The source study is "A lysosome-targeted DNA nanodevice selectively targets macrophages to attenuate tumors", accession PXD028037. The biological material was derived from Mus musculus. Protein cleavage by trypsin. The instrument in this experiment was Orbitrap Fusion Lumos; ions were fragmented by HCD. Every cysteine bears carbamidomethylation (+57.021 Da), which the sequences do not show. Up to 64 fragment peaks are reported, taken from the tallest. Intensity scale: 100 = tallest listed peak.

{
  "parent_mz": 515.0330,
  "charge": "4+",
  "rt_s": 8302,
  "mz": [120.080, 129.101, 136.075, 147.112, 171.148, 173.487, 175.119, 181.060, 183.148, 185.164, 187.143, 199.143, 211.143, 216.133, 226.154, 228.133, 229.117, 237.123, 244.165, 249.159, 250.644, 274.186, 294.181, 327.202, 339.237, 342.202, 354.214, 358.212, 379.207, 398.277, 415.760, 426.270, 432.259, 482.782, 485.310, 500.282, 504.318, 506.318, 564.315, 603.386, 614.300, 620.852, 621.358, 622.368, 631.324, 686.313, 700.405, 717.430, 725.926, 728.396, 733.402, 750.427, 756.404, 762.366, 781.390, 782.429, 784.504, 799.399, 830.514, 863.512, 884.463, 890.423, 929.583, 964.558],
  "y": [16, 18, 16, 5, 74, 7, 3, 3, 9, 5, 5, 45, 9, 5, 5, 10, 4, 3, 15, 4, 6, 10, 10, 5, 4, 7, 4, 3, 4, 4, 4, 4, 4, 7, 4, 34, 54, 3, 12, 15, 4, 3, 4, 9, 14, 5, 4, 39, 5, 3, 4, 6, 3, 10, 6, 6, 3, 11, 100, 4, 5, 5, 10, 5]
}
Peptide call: EDFSKPIIYTLQHIQPK
Confidence: 0.99
Mods: none; Formula: C96H149N23O27; Precursor error: +1.7 ppm; Intensity explained: 22%; Bonds covered: 10 of 16
Peak annotations:
147.112  y1
244.165  y2
485.310  y4
622.368  y5
750.427  y6
863.512  y7
432.259  y7²⁺
964.558  y8
482.782  y8²⁺
564.315  y9²⁺
620.852  y10²⁺
725.926  y12²⁺
129.101  y1-H2O
226.154  y2-H2O
354.214  y3-H2O
733.402  y6-NH3
686.313  b6-H2O
799.399  b7-H2O
120.080  imm F
136.075  imm Y
621.358  y10²⁺+i
Another precursor seems to contribute: VVINVPIFK [z=2] - b2 199.143, y2 294.181, b4 426.270, y4 504.318, y5 603.386, y6 717.430, y7 830.514, y8 929.583